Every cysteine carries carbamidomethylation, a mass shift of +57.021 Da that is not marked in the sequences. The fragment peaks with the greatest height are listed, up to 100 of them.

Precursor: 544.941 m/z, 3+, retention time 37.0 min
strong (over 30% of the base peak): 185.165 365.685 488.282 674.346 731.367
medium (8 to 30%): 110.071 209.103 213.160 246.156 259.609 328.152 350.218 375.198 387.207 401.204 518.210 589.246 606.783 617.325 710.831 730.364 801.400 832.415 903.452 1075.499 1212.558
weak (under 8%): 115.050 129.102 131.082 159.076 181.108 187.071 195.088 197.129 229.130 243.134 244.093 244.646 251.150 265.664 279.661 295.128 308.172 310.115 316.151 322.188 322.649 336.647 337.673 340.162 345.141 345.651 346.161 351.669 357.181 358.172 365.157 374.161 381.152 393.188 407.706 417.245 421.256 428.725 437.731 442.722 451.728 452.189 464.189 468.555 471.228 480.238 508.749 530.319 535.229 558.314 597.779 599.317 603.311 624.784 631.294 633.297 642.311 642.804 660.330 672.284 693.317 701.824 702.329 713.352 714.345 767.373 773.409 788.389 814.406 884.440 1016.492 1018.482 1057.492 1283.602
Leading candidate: VLHAHGDATGGEIERA (0.99)
PTMs: none
Calculated mass: 1631.8016 Da
Matched intensity: 82%
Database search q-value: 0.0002
Species: Dehalobacter restrictus
Stretches of unproven order: R15-A16
Interpreted peaks: 110.071 [imm. H] | 115.050 [int(GG)] | 131.082 [int(TG-CO)] | 159.076 [int(TG)] | 181.108 [int(HA-CO)] | 185.165 [a2] | 187.071 [int(DA)] | 195.088 [int(HG)] | 209.103 [int(HA)] | 213.160 [b2] | 229.130 [y2-NH3] | 243.134 [int(EI)] | 244.093 [int(GDA)] | 244.646 [y4 2+] | 246.156 [y2] | 251.150 [int(LH)] | 279.661 [b5 2+] | 308.172 [b6 2+] | 310.115 [int(HGD)] | 322.188 [int(LHA)] | 337.673 [y6 2+] | 345.141 [int(GDAT)] | 346.161 [int(HAH)] | 350.218 [b3] | 357.181 [y7-H2O 2+] | 358.172 [y3-NH3] | 365.685 [b7 2+] | 375.198 [y3] | 381.152 [int(AHGD)] | 401.204 [b8 2+] | 407.706 [y8-H2O 2+] | 421.256 [b4] | 442.722 [b9-H2O 2+] | 451.728 [b9 2+] | 471.228 [b10-H2O 2+] | 480.238 [b10 2+] | 488.282 [y4] | 508.749 [b11 2+] | 530.319 [a5] | 558.314 [b5] | 597.779 [y12-H2O 2+] | 599.317 [y5-H2O] | 606.783 [y12 2+] | 617.325 [y5] | 633.297 [y13-H2O 2+] | 674.346 [y6] | 701.824 [y14-H2O 2+] | 702.329 [y14-H2O 2+ isotope] | 710.831 [y14 2+] | 713.352 [y7-H2O] | 714.345 [y7-NH3] | 730.364 [b7] | 731.367 [y7] | 767.373 [y15 2+] | 773.409 [a8] | 801.400 [b8] | 814.406 [y8-H2O] | 832.415 [y8] | 884.440 [b9-H2O] | 903.452 [y9] | 1016.492 [b11] | 1018.482 [y10] | 1057.492 [y11-H2O] | 1075.499 [y11] | 1212.558 [y12] | 1283.602 [y13]

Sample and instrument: The sample was sourced from Dehalobacter restrictus. The enzyme used for digestion was trypsin. Data were collected with HCD fragmentation on Orbitrap Exploris 480.